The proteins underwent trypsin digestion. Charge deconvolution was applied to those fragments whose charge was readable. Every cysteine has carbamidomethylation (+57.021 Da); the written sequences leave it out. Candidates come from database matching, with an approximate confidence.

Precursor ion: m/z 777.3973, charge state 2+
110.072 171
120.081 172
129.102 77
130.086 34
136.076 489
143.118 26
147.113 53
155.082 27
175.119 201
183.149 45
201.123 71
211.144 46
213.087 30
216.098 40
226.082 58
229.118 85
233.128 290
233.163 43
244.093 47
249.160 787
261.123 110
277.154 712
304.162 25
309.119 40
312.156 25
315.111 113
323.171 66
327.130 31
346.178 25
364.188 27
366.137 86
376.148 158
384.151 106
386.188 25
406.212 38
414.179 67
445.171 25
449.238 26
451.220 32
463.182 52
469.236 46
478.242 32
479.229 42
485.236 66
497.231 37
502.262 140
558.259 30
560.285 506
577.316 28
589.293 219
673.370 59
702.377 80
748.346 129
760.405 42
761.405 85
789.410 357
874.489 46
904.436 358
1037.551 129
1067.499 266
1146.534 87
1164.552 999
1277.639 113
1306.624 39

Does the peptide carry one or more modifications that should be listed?
No, none.

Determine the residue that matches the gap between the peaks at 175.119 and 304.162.
The gap equals 129.043 and corresponds to glutamate (E), which has a residue mass of 129.043.

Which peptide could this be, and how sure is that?
YLLPYDSLSPTER
Match probability: 99%
Also possible: -

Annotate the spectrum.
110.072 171 n/a
120.081 172 n/a
129.102 77 n/a
130.086 34 n/a
136.076 489 imm(Y)
143.118 26 n/a
147.113 53 n/a
155.082 27 n/a
175.119 201 y(1)
183.149 45 internal LP-CO
201.123 71 internal SL
211.144 46 internal LP
213.087 30 n/a
216.098 40 n/a
226.082 58 n/a
229.118 85 n/a
233.128 290 internal PY-CO
233.163 43 n/a
244.093 47 n/a
249.160 787 a(2)
261.123 110 internal PY
277.154 712 b(2)
304.162 25 y(2)
309.119 40 n/a
312.156 25 n/a
315.111 113 n/a
323.171 66 n/a
327.130 31 n/a
346.178 25 n/a
364.188 27 n/a
366.137 86 n/a
376.148 158 internal PYD
384.151 106 n/a
386.188 25 n/a
406.212 38 n/a
414.179 67 n/a
445.171 25 n/a
449.238 26 n/a
451.220 32 n/a
463.182 52 internal PYDS
469.236 46 n/a
478.242 32 n/a
479.229 42 n/a
485.236 66 y(4)-NH3
497.231 37 n/a
502.262 140 y(4)
558.259 30 n/a
560.285 506 n/a
577.316 28 n/a
589.293 219 y(5)
673.370 59 n/a
702.377 80 y(6)
748.346 129 n/a
760.405 42 n/a
761.405 85 n/a
789.410 357 y(7)
874.489 46 n/a
904.436 358 y(8)
1037.551 129 n/a
1067.499 266 y(9)
1146.534 87 y(10)-H2O
1164.552 999 y(10)
1277.639 113 y(11)
1306.624 39 n/a

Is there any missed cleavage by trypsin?
None were missed.

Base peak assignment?
m/z 1164.552 = y(10); the last 10 residues (PYDSLSPTER), charge 1+.

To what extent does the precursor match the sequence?
The expected m/z is 777.3959, making the error +1.8 ppm.